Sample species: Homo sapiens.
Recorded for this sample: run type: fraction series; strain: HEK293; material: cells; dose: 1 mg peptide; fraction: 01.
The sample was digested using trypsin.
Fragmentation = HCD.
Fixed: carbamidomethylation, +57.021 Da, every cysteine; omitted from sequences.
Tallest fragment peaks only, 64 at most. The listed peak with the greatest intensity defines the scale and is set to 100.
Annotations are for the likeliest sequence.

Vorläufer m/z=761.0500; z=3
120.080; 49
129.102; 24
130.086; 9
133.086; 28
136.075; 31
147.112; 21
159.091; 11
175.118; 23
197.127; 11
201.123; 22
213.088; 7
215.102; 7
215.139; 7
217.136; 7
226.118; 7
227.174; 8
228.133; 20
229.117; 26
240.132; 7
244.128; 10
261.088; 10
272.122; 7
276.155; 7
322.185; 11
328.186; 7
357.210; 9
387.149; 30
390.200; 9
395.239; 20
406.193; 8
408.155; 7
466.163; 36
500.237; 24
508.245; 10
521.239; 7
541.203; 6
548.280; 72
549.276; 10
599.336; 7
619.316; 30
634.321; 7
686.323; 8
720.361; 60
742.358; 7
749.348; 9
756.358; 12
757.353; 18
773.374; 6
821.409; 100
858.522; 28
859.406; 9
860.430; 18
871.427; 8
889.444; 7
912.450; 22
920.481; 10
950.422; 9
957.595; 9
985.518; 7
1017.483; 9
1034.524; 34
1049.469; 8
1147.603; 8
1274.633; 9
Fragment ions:
mz,ion
120.080,imm(F)
175.118,y1
201.123,internal VT
215.102,internal DV
226.118,y3++
227.174,internal IL
228.133,internal LN
229.117,internal DI
244.128,a3
261.088,internal ME
272.122,b3
322.185,y2
328.186,internal VDI
387.149,b4
390.200,internal EFL
408.155,internal MEF
500.237,b5
521.239,internal LMEF
548.280,y4
619.316,y5
720.361,y6
821.409,y7
920.481,y8
1034.524,y9
1147.603,y10
Best candidate: GDVDILMEFLLNVTTAPEFR isolated at M+1 (90%)
Source protein: Cytochrome b-c1 complex subunit 2, mitochondrial (UQCRC2, P22695)
Neutral mass: 2280.128 Da (M+1 peak)
Order taken from the database: G1-V3, L6-L10